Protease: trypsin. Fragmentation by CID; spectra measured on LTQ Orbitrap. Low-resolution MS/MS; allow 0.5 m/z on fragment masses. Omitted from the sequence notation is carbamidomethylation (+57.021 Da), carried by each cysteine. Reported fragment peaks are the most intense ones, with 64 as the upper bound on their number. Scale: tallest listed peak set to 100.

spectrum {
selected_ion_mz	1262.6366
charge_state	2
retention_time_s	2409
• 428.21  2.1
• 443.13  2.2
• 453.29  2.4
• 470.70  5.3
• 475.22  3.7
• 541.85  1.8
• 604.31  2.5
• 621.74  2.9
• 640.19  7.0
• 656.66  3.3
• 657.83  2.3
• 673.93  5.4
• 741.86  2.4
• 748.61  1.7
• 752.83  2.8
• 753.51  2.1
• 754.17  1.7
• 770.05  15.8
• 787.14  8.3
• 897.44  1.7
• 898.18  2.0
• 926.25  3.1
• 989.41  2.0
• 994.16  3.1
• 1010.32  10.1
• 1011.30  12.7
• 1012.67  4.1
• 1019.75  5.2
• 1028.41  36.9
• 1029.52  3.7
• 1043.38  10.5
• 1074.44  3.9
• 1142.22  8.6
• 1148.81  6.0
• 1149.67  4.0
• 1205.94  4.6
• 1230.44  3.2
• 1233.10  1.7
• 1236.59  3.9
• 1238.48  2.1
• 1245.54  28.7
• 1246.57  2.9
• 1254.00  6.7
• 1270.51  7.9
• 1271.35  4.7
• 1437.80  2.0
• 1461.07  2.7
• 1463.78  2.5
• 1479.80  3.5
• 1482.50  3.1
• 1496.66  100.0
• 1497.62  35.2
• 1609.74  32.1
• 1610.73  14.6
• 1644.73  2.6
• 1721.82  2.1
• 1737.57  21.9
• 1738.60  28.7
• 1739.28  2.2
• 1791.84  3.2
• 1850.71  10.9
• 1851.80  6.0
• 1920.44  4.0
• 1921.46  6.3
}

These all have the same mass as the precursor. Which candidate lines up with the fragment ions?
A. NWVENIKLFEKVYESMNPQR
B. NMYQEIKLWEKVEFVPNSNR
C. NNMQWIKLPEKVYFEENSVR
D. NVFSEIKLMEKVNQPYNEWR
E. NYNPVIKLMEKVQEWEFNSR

Pick C, NNMQWIKLPEKVYFEENSVR. The counts of b and y ions that match are 2 for A, 4 for B, 20 for C, 3 for D and 1 for E.

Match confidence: 0.99
Identified fragments:
475.22,y4
604.31,y5
770.05,b6-NH3
787.14,b6
897.44,b7-H2O
898.18,b7-NH3
1010.32,b8-H2O
1011.30,b8-NH3
1028.41,b8
1029.52,b8 13C
1043.38,y8
1142.22,y9
1236.59,b10-H2O
1270.51,y10
1271.35,y10 13C
1463.78,b12-H2O
1496.66,y12
1497.62,y12 13C
1609.74,y13
1610.73,y13 13C
1644.73,b13
1737.57,y14
1791.84,b14
1850.71,y15
1851.80,y15 13C